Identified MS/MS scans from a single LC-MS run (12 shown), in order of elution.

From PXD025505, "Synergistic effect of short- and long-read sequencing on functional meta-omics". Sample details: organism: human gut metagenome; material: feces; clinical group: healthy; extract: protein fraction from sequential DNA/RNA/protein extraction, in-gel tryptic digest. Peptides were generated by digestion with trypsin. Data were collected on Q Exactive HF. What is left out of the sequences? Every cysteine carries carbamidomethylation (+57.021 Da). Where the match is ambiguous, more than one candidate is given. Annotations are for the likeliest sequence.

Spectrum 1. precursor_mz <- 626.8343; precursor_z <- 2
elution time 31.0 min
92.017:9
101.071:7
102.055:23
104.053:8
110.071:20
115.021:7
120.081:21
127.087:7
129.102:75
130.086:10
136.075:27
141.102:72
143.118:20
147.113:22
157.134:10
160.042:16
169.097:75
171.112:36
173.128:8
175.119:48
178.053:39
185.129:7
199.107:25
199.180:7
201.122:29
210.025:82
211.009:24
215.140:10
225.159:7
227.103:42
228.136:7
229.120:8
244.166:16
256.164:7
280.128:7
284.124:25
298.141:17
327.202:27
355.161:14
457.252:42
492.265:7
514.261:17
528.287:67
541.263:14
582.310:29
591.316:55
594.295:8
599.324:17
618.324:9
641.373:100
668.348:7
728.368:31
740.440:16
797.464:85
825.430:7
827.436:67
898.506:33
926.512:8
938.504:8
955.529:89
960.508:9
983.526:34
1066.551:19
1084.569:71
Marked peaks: y1 (175.12), y5 (457.25), y6 (528.29), y7 (641.37), y8 (740.44), y9 (797.46), y10 (898.51), y11 (955.53), y12 (1084.57), y13^2+ (591.32), b2 (169.10), b3 (298.14), b4 (355.16), y11-NH3 (938.50), y13-H2O^2+ (582.31), b3-H2O (280.13), a2 (141.10), p-NH3^2+ (618.32), IA-CO internal (157.13), IA internal (185.13), PE-CO internal (199.11), PE internal (227.10), PEG internal (284.12), PEGTGV internal (541.26), imm(E) (102.06)
Peptide call: APEGTGVIAGGPAR
Confidence: confident, 99%
Explained intensity: 56%

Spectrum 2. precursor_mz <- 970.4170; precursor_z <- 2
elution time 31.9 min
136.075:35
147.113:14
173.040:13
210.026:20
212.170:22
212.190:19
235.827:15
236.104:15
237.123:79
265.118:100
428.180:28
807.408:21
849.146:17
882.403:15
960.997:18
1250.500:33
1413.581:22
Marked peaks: y1 (147.11), y10 (1250.50), y11 (1413.58), b2 (265.12), b3 (428.18), a2 (237.12), imm(Y) (136.08)
Peptide call: TYYVYNNCSHQEAYK
Confidence: fairly confident, 90%
Explained intensity: 64%

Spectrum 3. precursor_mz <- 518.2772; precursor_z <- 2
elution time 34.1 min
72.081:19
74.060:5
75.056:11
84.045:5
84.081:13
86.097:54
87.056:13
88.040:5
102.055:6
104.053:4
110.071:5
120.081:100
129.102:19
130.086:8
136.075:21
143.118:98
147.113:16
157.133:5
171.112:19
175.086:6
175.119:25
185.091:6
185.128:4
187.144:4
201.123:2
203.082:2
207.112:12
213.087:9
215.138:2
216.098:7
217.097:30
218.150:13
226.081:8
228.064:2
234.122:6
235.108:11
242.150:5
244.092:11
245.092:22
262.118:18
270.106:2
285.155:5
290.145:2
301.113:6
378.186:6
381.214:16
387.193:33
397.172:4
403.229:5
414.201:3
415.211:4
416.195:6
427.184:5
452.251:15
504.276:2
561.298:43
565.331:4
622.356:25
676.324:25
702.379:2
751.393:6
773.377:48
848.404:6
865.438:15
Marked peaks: y1 (147.11), y6 (622.36), y7 (751.39), y8 (865.44), b2 (171.11), b3 (285.16), b4 (414.20), y1-H2O (129.10), y1-NH3 (130.09), y8-NH3 (848.40), b4-NH3 (397.17), a2 (143.12), imm(E-H2O) (84.05), imm(K-NH3) (84.08), imm(L/I) (86.10), imm(N) (87.06), imm(E) (102.06), imm(Y) (136.08)
Peptide call: GINEAIAYGK
Confidence: fairly confident, 90%
Explained intensity: 37%

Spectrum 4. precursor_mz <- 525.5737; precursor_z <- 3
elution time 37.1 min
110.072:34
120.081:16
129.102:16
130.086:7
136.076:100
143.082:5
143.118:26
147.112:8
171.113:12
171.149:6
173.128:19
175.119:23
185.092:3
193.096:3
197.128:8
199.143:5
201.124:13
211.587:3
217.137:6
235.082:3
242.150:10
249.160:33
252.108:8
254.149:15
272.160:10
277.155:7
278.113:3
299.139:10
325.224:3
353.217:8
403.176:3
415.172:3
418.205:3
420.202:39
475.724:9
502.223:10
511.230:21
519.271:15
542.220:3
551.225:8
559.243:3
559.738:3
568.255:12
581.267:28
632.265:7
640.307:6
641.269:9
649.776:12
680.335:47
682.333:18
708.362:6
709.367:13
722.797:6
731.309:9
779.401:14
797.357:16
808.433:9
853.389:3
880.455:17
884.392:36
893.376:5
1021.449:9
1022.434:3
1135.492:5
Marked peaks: y1 (175.12), y4 (420.20), y5 (519.27), y6 (682.33), y7 (797.36), y8 (884.39), y9 (1021.45), y9^2+ (511.23), y10 (1135.49), y10^2+ (568.26), y11^2+ (649.78), y12^2+ (731.31), b2 (277.16), b7 (893.38), y4-NH3 (403.18), y9-H2O^2+ (502.22), y10-H2O^2+ (559.24), y10-NH3^2+ (559.74), y11-NH3^2+ (641.27), y12-NH3^2+ (722.80), a2 (249.16), NH internal (252.11), YN internal (278.11), YNH internal (415.17), imm(H) (110.07), imm(Y) (136.08)
Peptide call: IYYNHSDYVGGMR
Confidence: confident, 99%
Explained intensity: 53%

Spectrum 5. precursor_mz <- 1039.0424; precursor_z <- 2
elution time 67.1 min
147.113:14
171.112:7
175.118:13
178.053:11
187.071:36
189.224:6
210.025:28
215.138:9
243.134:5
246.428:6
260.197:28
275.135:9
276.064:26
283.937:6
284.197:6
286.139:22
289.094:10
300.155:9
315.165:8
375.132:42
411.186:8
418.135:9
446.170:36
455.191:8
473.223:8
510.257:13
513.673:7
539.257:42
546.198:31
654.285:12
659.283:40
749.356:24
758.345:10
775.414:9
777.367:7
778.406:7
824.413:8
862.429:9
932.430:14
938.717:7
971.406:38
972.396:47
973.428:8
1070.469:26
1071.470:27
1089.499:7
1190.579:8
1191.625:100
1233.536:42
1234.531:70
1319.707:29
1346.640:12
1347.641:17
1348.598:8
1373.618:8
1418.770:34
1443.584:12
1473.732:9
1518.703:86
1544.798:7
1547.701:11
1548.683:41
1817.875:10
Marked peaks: y1 (147.11), y2 (260.20), y11 (1191.63), y12 (1319.71), y13 (1418.77), b2 (187.07), b4 (418.14), b5 (546.20), b6 (659.28), b7 (758.35), b17 (1817.88), b15-H2O^2+ (778.41)
Peptide call: ADACQIVKPAFSLTAEDIK
Confidence: fairly confident, 90%
Explained intensity: 27%

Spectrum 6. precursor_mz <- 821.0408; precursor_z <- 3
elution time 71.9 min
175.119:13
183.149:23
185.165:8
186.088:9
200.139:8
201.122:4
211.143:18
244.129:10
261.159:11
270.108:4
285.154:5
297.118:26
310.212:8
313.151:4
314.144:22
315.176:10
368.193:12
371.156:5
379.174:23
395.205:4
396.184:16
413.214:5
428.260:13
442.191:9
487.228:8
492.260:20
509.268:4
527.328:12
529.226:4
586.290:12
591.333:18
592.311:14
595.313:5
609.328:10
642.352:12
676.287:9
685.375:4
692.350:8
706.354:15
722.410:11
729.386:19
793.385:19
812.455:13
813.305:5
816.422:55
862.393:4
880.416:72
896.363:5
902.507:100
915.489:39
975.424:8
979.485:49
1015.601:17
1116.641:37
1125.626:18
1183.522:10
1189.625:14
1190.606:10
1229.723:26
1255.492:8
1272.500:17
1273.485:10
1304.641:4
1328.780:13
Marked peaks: y1 (175.12), y3 (379.17), y4 (492.26), y5 (591.33), y6 (706.35), y7 (793.39), y8 (880.42), y9 (979.49), y11 (1189.63), y11^2+ (595.31), y12 (1304.64), b3 (244.13), b12 (1272.50), y3-CH4SO (315.18), y4-CH4SO (428.26), y5-CH4SO (527.33), y6-CH4SO (642.35), y7-CH4SO (729.39), y8-CH4SO (816.42), y9-CH4SO (915.49), y11-CH4SO (1125.63), b4-H2O (313.15), b5-H2O (442.19), b6-H2O (529.23), b7-H2O (676.29), PIV internal (310.21)
Peptide call: AATSESFGYNEDPIVSSDVIGM[+15.9949]R
Confidence: fairly confident, 90%
Explained intensity: 49%

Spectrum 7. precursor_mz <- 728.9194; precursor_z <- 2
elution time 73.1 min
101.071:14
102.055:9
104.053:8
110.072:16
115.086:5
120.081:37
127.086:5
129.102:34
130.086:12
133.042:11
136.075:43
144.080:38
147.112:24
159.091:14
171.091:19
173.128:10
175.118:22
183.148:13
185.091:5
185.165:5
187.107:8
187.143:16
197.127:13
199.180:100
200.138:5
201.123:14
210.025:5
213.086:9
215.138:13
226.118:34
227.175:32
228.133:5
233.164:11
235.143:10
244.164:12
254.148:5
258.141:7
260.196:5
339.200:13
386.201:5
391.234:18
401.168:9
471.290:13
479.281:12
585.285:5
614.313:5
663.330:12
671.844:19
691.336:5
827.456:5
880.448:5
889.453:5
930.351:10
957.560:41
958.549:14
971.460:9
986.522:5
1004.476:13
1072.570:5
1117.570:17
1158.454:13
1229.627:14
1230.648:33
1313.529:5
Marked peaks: y1 (147.11), y2 (260.20), y9 (957.56), y9^2+ (479.28), y10 (1072.57), y12 (1230.65), b2 (227.18), y1-H2O (129.10), y1-NH3 (130.09), a2 (199.18), TDPS internal (401.17), PSTDLA internal (585.29)
Peptide call: IIGTDPSTDLALIK
Confidence: fairly confident, 90%
Explained intensity: 33%

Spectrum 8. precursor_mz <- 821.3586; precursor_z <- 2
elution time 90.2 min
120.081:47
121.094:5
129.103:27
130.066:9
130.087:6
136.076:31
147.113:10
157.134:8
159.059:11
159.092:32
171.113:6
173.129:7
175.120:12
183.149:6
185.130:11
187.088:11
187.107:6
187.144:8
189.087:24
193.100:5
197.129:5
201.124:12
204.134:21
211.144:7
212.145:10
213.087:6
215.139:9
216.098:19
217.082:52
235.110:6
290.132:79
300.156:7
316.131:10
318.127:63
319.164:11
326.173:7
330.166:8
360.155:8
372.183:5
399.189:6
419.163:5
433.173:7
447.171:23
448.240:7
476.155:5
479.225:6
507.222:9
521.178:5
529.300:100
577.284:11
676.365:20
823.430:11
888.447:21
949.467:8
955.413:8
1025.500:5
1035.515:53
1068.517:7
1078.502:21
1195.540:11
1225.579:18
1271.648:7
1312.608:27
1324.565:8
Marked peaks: y1 (147.11), y2 (204.13), y3 (319.16), y5 (529.30), y6 (676.37), y7 (823.43), y9 (1035.52), y10 (1195.54), b2 (318.13), b3 (447.17), y1-H2O (129.10), y1-NH3 (130.09), y2-NH3 (187.11), a2 (290.13), PL-CO internal (183.15), PL internal (211.14), PD internal (213.09), WE internal (316.13), PLD internal (326.17), PDF internal (360.16), PDFF internal (507.22), imm(F) (120.08), imm(W) (159.09)
Peptide call: MWECPDFFPLDGK
Confidence: confident, 99%
Explained intensity: 55%
Likely co-fragmented peptide: SELSFEQMLEDSVK (2+, m/z 821.39): b2 (217.08), b3 (330.17), y4 (448.24), y5 (577.28), y8 (949.47), y9 (1078.50), y10 (1225.58), y11 (1312.61)

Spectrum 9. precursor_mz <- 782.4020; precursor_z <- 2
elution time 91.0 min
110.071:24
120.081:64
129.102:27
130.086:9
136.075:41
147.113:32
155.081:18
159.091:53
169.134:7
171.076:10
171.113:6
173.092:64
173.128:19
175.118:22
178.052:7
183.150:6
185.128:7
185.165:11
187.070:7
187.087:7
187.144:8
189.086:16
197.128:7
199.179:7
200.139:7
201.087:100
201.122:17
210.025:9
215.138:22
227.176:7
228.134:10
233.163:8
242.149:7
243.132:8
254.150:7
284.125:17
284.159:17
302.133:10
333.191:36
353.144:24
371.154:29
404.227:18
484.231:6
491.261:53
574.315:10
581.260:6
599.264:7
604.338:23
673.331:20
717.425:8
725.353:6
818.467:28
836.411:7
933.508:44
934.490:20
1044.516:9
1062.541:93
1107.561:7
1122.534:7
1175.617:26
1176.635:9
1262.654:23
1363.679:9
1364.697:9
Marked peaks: y1 (147.11), y2 (333.19), y3 (404.23), y4 (491.26), y5 (604.34), y6 (717.43), y7 (818.47), y8 (933.51), y9 (1062.54), y10 (1175.62), y11 (1262.65), b2 (201.09), b3 (302.13), y1-H2O (129.10), y1-NH3 (130.09), y9-H2O (1044.52), b3-H2O (284.13), b4-H2O (371.15), b5-H2O (484.23), a2 (173.09), TS-H2O internal (171.08), SI-CO internal (173.13), TL-CO internal (187.14), TS internal (189.09), TL-H2O internal (197.13), LL-CO internal (199.18), SI internal (201.12), TL internal (215.14), LL internal (227.18), IE internal (243.13), imm(W) (159.09)
Peptide call: AETSIEDTLLSAWK
Confidence: confident, 99%
Explained intensity: 66%

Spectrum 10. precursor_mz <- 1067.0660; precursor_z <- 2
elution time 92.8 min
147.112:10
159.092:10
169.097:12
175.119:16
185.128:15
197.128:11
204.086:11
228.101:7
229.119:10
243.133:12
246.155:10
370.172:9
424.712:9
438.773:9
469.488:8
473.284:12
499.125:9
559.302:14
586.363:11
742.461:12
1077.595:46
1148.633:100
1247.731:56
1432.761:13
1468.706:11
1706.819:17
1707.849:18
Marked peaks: y1 (175.12), y2 (246.16), y5 (473.28), y6 (586.36), y8 (742.46), y11 (1077.60), y12 (1148.63), y13 (1247.73), b2 (185.13), IE internal (243.13)
Peptide call: LAIEGGCNAVASTFGVLGAVAR
Confidence: fairly confident, 90%
Explained intensity: 61%

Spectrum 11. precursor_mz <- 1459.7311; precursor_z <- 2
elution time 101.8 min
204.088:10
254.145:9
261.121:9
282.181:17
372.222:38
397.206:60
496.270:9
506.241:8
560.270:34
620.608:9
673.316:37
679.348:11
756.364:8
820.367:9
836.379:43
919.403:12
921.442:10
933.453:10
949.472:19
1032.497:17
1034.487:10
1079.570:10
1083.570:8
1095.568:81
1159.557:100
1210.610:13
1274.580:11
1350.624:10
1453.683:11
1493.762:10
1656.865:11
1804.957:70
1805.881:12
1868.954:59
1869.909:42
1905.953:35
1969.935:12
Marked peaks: y3 (372.22), y8 (933.45), y10 (1159.56), y11 (1274.58), y15 (1656.87), y17 (1868.95), b2 (261.12), b5 (560.27), b7 (836.38), b8 (949.47), y10-CH4SO (1095.57), b9-H2O (1032.50), PIA internal (282.18), PIAD internal (397.21), PIADFE internal (673.32)
Peptide call: YPIADFEITPDVAIVDPELAETM[+15.9949]PQK
Confidence: fairly confident, 90%
Explained intensity: 62%

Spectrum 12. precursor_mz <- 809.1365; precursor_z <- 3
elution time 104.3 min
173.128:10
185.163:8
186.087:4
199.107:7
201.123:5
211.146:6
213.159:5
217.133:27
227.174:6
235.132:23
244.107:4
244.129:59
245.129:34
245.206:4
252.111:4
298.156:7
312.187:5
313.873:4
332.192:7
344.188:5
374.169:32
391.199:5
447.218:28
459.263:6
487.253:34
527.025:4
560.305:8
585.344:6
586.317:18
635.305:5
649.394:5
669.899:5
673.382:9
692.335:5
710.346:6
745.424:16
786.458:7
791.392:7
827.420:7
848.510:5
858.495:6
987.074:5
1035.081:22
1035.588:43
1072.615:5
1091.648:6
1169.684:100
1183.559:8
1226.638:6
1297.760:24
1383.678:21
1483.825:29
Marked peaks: y6 (745.42), y7 (858.50), y9 (1072.62), y10 (1169.68), y10^2+ (585.34), y11 (1297.76), y11^2+ (649.39), y14^2+ (848.51), y17^2+ (1035.08), y18^2+ (1091.65), b3 (244.13), PFE internal (374.17), LPFE internal (487.25), PFELV internal (586.32), y17^2+ isotope (1035.59)
Peptide call: SGVLPFELVWKPTLITNELIR
Confidence: fairly confident, 90%
Explained intensity: 53%